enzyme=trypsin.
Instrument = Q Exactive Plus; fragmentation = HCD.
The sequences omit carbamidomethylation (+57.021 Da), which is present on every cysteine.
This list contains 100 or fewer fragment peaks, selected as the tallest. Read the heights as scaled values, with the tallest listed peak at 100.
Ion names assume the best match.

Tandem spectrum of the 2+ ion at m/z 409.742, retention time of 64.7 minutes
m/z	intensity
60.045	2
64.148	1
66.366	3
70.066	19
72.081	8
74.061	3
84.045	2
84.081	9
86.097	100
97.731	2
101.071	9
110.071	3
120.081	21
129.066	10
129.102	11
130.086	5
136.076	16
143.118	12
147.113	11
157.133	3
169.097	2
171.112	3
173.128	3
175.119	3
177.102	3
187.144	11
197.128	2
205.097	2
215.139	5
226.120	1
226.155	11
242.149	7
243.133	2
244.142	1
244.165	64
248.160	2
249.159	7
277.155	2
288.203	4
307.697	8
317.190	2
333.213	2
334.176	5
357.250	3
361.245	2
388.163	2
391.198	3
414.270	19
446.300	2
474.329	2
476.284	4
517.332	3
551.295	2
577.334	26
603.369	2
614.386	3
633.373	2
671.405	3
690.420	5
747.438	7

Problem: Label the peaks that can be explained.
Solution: {"147.11": "y1 +K", "244.17": "y2 +P", "357.25": "y3 +L", "414.27": "y4 +G", "577.33": "y5 +Y", "690.42": "y6 +L", "747.44": "y7 +G", "129.07": "b2 +AG", "242.15": "b3 +L", "129.10": "y1-H2O", "130.09": "y1-NH3", "226.16": "y2-H2O", "101.07": "a2", "143.12": "internal GL-CO", "171.11": "internal GL", "249.16": "internal LY-CO", "277.16": "internal LY", "334.18": "internal GLY", "391.20": "internal GLYG", "70.07": "imm. P", "84.08": "imm. K-NH3", "86.10": "imm. L/I", "136.08": "imm. Y"}

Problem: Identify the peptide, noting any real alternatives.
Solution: {"AGLYGLPK": "99%"}
Likely also present: FGPALSVK [z=2] - b2 205.10, y3 333.21, y4 446.30, y5 517.33, y6 614.39, y7 671.41